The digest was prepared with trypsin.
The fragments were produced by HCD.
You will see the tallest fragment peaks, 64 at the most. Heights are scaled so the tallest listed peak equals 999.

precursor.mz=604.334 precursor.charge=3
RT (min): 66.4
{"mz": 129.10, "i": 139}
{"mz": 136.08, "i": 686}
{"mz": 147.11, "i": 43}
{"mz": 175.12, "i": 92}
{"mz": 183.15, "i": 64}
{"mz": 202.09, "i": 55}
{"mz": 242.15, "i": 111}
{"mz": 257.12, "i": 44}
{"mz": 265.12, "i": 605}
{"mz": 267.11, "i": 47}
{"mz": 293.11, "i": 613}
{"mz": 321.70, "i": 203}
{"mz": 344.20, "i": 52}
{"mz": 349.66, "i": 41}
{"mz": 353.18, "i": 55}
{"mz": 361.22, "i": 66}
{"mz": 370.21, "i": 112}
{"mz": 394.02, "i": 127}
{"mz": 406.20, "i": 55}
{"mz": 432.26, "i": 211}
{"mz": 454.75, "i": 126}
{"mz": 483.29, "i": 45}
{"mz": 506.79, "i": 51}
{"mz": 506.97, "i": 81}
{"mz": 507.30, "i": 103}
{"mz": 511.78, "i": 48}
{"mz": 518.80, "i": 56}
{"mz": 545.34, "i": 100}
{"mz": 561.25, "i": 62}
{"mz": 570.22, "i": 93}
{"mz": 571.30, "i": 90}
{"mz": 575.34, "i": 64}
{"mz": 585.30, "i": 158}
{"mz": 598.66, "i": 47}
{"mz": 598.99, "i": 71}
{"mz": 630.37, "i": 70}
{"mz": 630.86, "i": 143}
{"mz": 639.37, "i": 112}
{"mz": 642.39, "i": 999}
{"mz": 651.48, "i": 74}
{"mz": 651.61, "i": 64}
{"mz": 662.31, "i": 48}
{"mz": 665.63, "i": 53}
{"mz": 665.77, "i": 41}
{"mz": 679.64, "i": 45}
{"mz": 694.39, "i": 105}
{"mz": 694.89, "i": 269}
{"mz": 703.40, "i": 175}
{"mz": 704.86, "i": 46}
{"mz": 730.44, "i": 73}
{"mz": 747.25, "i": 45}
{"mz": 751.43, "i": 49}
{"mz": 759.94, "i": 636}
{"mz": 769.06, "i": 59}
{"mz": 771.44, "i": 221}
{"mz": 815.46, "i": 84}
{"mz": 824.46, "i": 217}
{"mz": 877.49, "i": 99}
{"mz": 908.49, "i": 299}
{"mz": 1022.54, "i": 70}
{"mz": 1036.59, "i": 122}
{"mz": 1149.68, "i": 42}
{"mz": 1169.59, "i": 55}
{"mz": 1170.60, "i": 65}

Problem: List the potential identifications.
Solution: YELQQIKHEPIASVR, secure

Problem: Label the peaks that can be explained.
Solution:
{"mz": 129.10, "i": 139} [?]
{"mz": 136.08, "i": 686} [imm Y]
{"mz": 147.11, "i": 43} [?]
{"mz": 175.12, "i": 92} [y1]
{"mz": 183.15, "i": 64} [?]
{"mz": 202.09, "i": 55} [?]
{"mz": 242.15, "i": 111} [int. LQ]
{"mz": 257.12, "i": 44} [int. QQ]
{"mz": 265.12, "i": 605} [a2]
{"mz": 267.11, "i": 47} [int. HE]
{"mz": 293.11, "i": 613} [b2]
{"mz": 321.70, "i": 203} [y6++]
{"mz": 344.20, "i": 52} [?]
{"mz": 349.66, "i": 41} [?]
{"mz": 353.18, "i": 55} [?]
{"mz": 361.22, "i": 66} [y3]
{"mz": 370.21, "i": 112} [int. LQQ]
{"mz": 394.02, "i": 127} [?]
{"mz": 406.20, "i": 55} [b3]
{"mz": 432.26, "i": 211} [y4]
{"mz": 454.75, "i": 126} [y8++]
{"mz": 483.29, "i": 45} [int. LQQI]
{"mz": 506.79, "i": 51} [?]
{"mz": 506.97, "i": 81} [?]
{"mz": 507.30, "i": 103} [?]
{"mz": 511.78, "i": 48} [b8-H2O++]
{"mz": 518.80, "i": 56} [y9++]
{"mz": 545.34, "i": 100} [y5]
{"mz": 561.25, "i": 62} [?]
{"mz": 570.22, "i": 93} [?]
{"mz": 571.30, "i": 90} [?]
{"mz": 575.34, "i": 64} [y10++]
{"mz": 585.30, "i": 158} [b9++]
{"mz": 598.66, "i": 47} [parent-NH3+++]
{"mz": 598.99, "i": 71} [parent-NH3+++ isotope]
{"mz": 630.37, "i": 70} [y11-H2O++]
{"mz": 630.86, "i": 143} [y11-NH3++]
{"mz": 639.37, "i": 112} [y11++]
{"mz": 642.39, "i": 999} [y6]
{"mz": 651.48, "i": 74} [?]
{"mz": 651.61, "i": 64} [?]
{"mz": 662.31, "i": 48} [b5]
{"mz": 665.63, "i": 53} [?]
{"mz": 665.77, "i": 41} [?]
{"mz": 679.64, "i": 45} [?]
{"mz": 694.39, "i": 105} [y12-H2O++]
{"mz": 694.89, "i": 269} [y12-NH3++]
{"mz": 703.40, "i": 175} [y12++]
{"mz": 704.86, "i": 46} [?]
{"mz": 730.44, "i": 73} [?]
{"mz": 747.25, "i": 45} [?]
{"mz": 751.43, "i": 49} [y13-NH3++]
{"mz": 759.94, "i": 636} [y13++]
{"mz": 769.06, "i": 59} [?]
{"mz": 771.44, "i": 221} [y7]
{"mz": 815.46, "i": 84} [y14-H2O++]
{"mz": 824.46, "i": 217} [y14++]
{"mz": 877.49, "i": 99} [?]
{"mz": 908.49, "i": 299} [y8]
{"mz": 1022.54, "i": 70} [b8-H2O]
{"mz": 1036.59, "i": 122} [y9]
{"mz": 1149.68, "i": 42} [y10]
{"mz": 1169.59, "i": 55} [b9]
{"mz": 1170.60, "i": 65} [?]

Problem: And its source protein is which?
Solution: Lysine-specific demethylase RSBN1L (RSBN1L, Q6PCB5), residues 747 to 761.

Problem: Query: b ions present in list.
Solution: b2, b3, b5 and b9.

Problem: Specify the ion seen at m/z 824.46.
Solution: m/z 824.46 is assigned as y14++, that is, the last 14 residues (ELQQIKHEPIASVR), charge 2+.